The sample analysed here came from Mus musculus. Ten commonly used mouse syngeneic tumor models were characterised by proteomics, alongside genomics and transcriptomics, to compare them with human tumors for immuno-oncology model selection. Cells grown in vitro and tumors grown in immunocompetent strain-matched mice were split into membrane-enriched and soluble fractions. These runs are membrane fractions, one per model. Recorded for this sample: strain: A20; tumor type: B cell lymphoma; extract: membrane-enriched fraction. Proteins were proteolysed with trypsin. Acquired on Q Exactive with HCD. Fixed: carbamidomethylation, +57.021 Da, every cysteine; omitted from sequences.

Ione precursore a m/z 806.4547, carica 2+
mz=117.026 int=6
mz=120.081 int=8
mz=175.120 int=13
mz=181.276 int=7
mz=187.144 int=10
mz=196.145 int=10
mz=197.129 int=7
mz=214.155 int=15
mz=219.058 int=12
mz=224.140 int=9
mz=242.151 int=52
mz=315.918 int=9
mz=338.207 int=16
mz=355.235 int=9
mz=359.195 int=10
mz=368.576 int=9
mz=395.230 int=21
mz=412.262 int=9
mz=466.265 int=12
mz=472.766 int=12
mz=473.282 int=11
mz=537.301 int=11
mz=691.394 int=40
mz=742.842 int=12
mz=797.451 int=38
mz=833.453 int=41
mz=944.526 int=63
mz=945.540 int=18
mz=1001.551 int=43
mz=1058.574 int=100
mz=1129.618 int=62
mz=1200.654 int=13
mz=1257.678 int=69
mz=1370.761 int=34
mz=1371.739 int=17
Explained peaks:
| m/z | ion |
|---|---|
| 1058.57 | y11 |
| 1257.68 | y14 |
| 944.53 | y9 |
| 1129.62 | y12 |
| 242.15 | b2 |
| 1001.55 | y10 |
| 691.39 | y6 |
| 797.45 | prec-H2O++ |
| 1370.76 | y15 |
| 395.23 | b4-NH3 |
| 338.21 | b3-NH3 |
| 214.16 | a2 |
| 175.12 | y1 |
| 1200.65 | y13 |
| 466.27 | b5-NH3 |
| 472.77 | y9++ |
| 473.28 | y4 |
| 537.30 | b6-NH3 |
| 224.14 | b2-H2O |
| 355.24 | b3 |
| 412.26 | b4 |
| 120.08 | F immonium |
Sequences that fit:
1) QLLGAAGGPGVAFVQAR, very strong, 99%
Modified residues: none; Calculated monoisotopic mass: 1610.8893 Da; Mass error: +3.5 ppm; Share of listed intensity explained: 80%; Cleavages seen: 10 of 16; From protein: Ceroid-lipofuscinosis, neuronal 6 (Cln6, Q3U466); Location: 9-25; Species: Mus musculus; Observed mass: 1610.895 Da